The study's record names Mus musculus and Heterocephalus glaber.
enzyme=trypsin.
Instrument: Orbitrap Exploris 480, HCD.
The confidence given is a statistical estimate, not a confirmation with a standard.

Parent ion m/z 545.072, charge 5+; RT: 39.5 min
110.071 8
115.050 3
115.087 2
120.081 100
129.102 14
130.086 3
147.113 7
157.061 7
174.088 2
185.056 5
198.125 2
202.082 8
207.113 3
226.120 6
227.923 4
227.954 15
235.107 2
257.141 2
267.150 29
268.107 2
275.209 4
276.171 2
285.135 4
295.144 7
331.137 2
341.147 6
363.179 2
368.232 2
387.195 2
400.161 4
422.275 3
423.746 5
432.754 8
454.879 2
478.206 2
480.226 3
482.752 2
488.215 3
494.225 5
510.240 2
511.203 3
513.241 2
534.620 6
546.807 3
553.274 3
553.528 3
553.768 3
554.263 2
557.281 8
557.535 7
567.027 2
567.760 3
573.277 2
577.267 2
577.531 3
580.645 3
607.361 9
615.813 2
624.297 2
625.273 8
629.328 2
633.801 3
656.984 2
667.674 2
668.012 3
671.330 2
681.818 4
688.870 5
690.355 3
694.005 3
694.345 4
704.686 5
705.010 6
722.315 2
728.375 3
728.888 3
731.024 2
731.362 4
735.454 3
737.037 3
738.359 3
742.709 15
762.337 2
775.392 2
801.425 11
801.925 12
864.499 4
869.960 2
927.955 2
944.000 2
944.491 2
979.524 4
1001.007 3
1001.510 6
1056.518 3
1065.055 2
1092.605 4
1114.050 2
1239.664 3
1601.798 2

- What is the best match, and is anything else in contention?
  FFSNPQDFHPQHFLDEKGQFKK (99%)

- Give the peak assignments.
  120.081 imm(F), 267.150 a2+, 742.709 y18+++, 129.102 y1-H2O+, 801.925 y13++ M+1, 801.425 y13++, 607.361 y5+, 432.754 y7++, 110.071 imm(H), 202.082 int SN, 625.273 int PQDFH, 295.144 b2+, 147.113 y1+, 534.620 y13+++, 1001.510 y16++ M+1, 226.120 int PQ, 341.147 int PQD, 423.746 y7-H2O++, 688.870 y11++, 285.135 int FH, 979.524 y8+, 864.499 y7+, 275.209 y2+, 400.161 int DFH, 1092.605 y9+, 668.012 y16+++ M+1, 738.359 int PQHFLD, 1001.007 y16++, 1239.664 y10+, 207.113 int FS-CO, 1056.518 y17-NH3++, 130.086 y1-NH3+, 735.454 y6+, 488.215 int PQDF, 546.807 y9++, 422.275 y3+, 869.960 y14++, 667.674 y16+++, 198.125 int PQ-CO, 363.179 int HPQ, 276.171 int FK, 368.232 y6++, 257.141 int FH-CO, 478.206 b4-H2O+, 174.088 int SN-CO, 235.107 int FS, 629.328 y15+++

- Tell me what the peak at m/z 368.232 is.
  The annotation at m/z 368.232 is y6++, which stands for the last 6 residues (KGQFKK), charge 2+.

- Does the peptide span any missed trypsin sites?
  2: after K17 and K21.

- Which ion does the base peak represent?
  At m/z 120.081: imm(F), corresponding to the immonium ion of phenylalanine.

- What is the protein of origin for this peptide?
  Cytochrome P450 (GW7_03552, G5C9W2, Heterocephalus glaber), residues 412 to 433 (other genes whose proteins hold it: 3).